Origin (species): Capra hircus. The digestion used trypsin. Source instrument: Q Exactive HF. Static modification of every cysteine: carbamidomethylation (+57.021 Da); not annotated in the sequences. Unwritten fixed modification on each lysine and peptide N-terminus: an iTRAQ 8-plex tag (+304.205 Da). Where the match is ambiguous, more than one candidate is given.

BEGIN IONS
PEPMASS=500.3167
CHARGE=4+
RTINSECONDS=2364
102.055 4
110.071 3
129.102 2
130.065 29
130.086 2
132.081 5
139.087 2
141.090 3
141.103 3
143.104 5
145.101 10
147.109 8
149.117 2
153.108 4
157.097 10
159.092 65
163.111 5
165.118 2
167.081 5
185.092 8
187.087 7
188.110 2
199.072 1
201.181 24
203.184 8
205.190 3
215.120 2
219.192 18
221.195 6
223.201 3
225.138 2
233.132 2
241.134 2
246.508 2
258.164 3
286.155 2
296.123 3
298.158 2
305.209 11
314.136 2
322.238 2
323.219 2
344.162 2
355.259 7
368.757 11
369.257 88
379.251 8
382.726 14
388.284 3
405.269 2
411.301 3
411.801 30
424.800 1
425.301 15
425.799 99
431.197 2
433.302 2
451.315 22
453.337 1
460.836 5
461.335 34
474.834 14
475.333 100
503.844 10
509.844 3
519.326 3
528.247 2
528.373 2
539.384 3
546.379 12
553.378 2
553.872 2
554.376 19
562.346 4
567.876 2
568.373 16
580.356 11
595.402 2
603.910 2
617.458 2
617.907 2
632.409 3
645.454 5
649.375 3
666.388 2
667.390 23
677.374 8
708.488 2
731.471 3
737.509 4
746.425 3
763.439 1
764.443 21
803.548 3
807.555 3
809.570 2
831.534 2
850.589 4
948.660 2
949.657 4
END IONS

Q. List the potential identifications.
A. KLVWVPSEK
Posterior probability: 99%

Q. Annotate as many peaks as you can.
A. y1 = 451.315; y2 = 580.356; y3 = 667.390; y4 = 764.443; y4 2+ = 382.726; b1 = 737.509; b1 2+ = 369.257; b2 = 850.589; b2 2+ = 425.799; b3 = 949.657; b3 2+ = 475.333; b4 2+ = 568.373; b5 2+ = 617.907; y1-H2O = 433.302; y2-H2O = 562.346; y3-H2O = 649.375; y4-H2O = 746.425; int. PS-CO = 157.097; int. PS-H2O = 167.081; int. PS = 185.092; int. VW = 286.155; immonium E = 102.055; immonium W = 159.092; intact tag = 305.209